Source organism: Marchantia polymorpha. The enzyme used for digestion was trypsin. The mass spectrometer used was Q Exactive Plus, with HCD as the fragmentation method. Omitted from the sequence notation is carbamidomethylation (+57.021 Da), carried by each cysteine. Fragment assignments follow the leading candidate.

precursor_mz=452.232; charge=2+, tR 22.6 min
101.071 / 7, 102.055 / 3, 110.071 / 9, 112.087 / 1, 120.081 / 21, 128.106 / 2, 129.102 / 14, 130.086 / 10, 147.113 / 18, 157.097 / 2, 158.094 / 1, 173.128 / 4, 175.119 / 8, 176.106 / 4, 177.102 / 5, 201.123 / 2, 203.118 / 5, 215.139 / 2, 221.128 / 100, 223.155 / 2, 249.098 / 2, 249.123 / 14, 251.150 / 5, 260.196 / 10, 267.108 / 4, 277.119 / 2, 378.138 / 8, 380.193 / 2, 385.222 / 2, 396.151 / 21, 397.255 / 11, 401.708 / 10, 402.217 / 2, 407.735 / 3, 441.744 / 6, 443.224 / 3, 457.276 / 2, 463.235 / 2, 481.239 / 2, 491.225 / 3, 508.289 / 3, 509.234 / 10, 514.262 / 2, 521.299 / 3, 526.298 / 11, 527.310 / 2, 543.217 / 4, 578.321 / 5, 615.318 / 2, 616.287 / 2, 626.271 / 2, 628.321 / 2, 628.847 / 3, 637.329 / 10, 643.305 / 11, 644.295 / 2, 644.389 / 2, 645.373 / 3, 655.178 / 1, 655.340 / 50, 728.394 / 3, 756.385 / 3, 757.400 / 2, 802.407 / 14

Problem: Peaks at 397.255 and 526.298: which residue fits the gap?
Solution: Gap of 129.043 observed, consistent with residue mass 129.043 for glutamate (E).

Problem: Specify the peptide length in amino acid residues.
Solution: Peptide length = 7 residues.

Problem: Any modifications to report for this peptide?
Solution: No, nothing to report.

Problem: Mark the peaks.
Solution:
ion	m/z
y1	147.113
y2	260.196
y3	397.255
y4	526.298
y5	655.340
y6	802.407
y6 2+	401.708
b2	249.123
y1-H2O	129.102
y1-NH3	130.086
y4-H2O	508.289
y5-H2O	637.329
a2	221.128
precursor-H2O 2+	443.224
HI-CO internal	223.155
EH-H2O internal	249.098
HI internal	251.150
EH internal	267.108
FE internal	277.119
EEH-H2O internal	378.138
EHI internal	380.193
EEH internal	396.151
EEHI internal	509.234
FEEH internal	543.217
E immonium	102.055
H immonium	110.071
F immonium	120.081

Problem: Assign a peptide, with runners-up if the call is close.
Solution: TFEEHIK (prob. 99%)

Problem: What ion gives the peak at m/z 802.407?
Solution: m/z 802.407 = y6; the last 6 residues (FEEHIK), charge 1+.

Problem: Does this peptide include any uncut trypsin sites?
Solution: No missed cleavages.

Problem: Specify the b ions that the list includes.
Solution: b2.